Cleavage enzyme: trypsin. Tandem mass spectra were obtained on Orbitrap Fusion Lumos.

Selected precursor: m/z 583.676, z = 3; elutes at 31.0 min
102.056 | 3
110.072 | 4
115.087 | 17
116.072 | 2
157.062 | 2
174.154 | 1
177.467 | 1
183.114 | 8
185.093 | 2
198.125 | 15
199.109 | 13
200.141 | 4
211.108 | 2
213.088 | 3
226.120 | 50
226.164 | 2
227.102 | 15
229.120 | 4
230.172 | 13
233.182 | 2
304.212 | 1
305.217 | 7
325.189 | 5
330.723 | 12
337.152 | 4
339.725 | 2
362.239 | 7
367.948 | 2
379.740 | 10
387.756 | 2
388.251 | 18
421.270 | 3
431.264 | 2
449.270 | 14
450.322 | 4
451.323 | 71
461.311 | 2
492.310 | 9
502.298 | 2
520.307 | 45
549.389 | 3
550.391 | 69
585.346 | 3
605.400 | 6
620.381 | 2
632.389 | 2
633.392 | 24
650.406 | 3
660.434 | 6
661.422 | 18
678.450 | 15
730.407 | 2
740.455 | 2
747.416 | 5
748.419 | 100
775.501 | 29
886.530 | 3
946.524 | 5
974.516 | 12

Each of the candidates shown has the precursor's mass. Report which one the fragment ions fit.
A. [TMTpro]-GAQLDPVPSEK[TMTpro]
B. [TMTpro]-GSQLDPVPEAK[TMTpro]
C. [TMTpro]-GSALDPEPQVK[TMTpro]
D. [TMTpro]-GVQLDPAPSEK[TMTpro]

Answer: C
Per candidate, the matched b and y ions number 3 for A, 4 for B, 13 for C and 4 for D.

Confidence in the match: 99%
Ion assignments: immonium E = 102.056; internal DP-CO = 185.093; internal PQ-CO = 198.125; internal PE-CO = 199.109; internal DP = 213.088; internal PQ = 226.120; y1 2+ = 226.164; internal PE = 227.102; internal LD = 229.120; tag ion = 305.217; internal PQV = 325.189; y3 2+ = 339.725; b1 = 362.239; y4-NH3 2+ = 379.740; y4 2+ = 388.251; b2-H2O = 431.264; b2 = 449.270; y1 = 451.323; a3 = 492.310; b3-H2O = 502.298; b3 = 520.307; y2 = 550.391; a4 = 605.400; b4 = 633.392; y3-NH3 = 661.422; y3 = 678.450; b5-H2O = 730.407; b5 = 748.419; y4 = 775.501; y5-H2O = 886.530; a7 = 946.524; b7 = 974.516